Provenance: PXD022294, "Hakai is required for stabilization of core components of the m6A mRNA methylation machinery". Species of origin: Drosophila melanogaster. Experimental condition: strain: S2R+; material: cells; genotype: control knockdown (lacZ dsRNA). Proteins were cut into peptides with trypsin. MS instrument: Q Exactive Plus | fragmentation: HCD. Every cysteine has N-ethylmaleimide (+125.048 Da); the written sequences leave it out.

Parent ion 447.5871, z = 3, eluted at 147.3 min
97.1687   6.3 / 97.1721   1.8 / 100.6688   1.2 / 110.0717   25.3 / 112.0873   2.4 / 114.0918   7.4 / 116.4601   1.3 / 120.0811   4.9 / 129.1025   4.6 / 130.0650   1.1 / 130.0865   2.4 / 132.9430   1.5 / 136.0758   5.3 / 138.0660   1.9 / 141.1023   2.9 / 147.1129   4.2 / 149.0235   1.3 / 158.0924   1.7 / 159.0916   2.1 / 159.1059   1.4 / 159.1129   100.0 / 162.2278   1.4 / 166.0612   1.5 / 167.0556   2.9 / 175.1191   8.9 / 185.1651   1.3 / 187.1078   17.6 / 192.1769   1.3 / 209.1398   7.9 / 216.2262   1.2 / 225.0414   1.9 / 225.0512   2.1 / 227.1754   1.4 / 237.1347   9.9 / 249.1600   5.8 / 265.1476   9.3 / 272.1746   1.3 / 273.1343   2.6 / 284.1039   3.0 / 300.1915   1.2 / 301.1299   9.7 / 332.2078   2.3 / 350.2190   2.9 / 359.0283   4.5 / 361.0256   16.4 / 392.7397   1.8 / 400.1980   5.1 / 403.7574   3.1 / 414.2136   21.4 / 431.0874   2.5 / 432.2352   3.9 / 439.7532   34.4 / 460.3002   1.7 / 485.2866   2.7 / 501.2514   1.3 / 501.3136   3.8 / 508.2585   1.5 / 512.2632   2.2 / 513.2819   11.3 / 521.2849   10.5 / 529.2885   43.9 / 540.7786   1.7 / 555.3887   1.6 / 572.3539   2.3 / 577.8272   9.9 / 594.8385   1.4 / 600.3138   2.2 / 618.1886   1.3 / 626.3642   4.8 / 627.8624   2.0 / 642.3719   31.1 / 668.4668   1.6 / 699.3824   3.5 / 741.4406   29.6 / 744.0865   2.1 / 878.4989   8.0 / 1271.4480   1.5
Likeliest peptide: SVLYHVLPAWR
Posterior probability: 99%
PTMs: none
Molecular formula: C65H97N17O14
Theoretical neutral mass: 1339.7401 Da
Precursor error: -0.5 ppm
Explained intensity: 76%
Backbone bonds with an ion: 8 of 10
From protein: ER membrane protein complex subunit 1 (EMC1, Q9VHY6)
Residues: 160-170
Taxon: Drosophila melanogaster
Observed mass: 1339.739 Da
Stretches of unproven order: S1-V2, A9-W10
Peaks accounted for: 175.1191: y(1), 432.2352: y(3), 529.2885: y(4), 265.1476: y(4)^2, 642.3719: y(5), 741.4406: y(6), 878.4989: y(7), 439.7532: y(7)^2, 521.2849: y(8)^2, 577.8272: y(9)^2, 187.1078: b(2), 300.1915: b(3), 600.3138: b(5), 699.3824: b(6), 158.0924: y(1)-17, 512.2632: y(4)-17, 159.1129: a(2), 209.1398: internal HV-28, 237.1347: internal HV, 273.1343: internal YH-28, 301.1299: internal YH, 350.2190: internal HVL, 400.1980: internal YHV, 414.2136: internal LYH, 513.2819: internal VLYH, 110.0717: imm. H, 112.0873: imm. R-17, 136.0758: imm. Y, 159.0916: imm. W
Probably co-isolated: KSILLLTAGGVIR [z=3] - 501.3136: y(5), 555.3887: b(5), 572.3539: y(6), 668.4668: b(6)